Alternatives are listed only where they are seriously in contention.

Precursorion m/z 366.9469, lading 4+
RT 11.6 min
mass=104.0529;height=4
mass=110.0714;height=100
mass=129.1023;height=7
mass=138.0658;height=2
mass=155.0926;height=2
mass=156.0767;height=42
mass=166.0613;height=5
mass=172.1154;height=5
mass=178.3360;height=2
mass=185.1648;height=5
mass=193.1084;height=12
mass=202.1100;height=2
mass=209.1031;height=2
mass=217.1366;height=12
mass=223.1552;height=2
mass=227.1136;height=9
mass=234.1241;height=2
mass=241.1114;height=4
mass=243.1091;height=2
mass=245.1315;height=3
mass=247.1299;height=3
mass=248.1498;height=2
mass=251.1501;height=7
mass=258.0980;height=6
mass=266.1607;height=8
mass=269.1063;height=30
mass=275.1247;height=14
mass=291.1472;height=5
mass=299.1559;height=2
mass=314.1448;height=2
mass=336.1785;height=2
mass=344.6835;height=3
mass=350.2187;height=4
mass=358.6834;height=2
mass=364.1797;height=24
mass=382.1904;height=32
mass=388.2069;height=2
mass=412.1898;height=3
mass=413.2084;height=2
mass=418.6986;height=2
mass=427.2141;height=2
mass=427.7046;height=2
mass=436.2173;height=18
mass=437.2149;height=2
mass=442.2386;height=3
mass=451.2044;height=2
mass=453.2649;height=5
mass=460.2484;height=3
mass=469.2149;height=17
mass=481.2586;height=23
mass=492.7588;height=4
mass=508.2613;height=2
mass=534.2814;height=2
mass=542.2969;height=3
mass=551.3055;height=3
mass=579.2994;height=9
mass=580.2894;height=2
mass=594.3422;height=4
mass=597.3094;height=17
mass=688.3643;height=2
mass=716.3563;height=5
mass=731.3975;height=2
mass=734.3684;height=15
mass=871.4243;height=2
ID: HMIVIHHKGGQAH
Match probability: 0.99
Modifications: none
Calculated monoisotopic mass: 1463.7568 Da
Error: +1.1 ppm
Cleavages seen: 10 of 12
Species: Homo sapiens
Observed mass: 1463.758 Da
Termini: one end was not made by the enzyme
Residues the ladder does not order: H1-M2, G10-Q11
What each peak is: 104.0529 -> M immonium | 110.0714 -> H immonium | 138.0658 -> y1-H2O | 156.0767 -> y1 | 209.1031 -> y2-H2O | 217.1366 -> int MI-CO | 223.1552 -> int IH-CO | 227.1136 -> y2 | 241.1114 -> a2 | 243.1091 -> int GGQ | 245.1315 -> int MI | 247.1299 -> int HH-CO | 251.1501 -> int IH | 266.1607 -> int HK | 269.1063 -> b2 | 275.1247 -> int HH | 291.1472 -> y8+++ | 299.1559 -> y6++ | 314.1448 -> int GGQA | 350.2187 -> int VIH | 364.1797 -> b3-H2O | 382.1904 -> b3 | 388.2069 -> int IHH | 412.1898 -> y4 | 427.7046 -> y8-NH3++ | 436.2173 -> y8++ | 453.2649 -> a4 | 469.2149 -> y5 | 481.2586 -> b4 | 492.7588 -> y9++ | 542.2969 -> y10++ | 594.3422 -> b5 | 597.3094 -> y6 | 731.3975 -> b6 | 734.3684 -> y7 | 871.4243 -> y8

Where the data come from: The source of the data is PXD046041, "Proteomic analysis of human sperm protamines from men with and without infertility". Taxon: Homo sapiens. The sample: material: sperm; extract: acid-extracted protamines, gel bands of protamine 1 and 2. Digestion enzyme: chymotrypsin. Recorded on Orbitrap Fusion Lumos.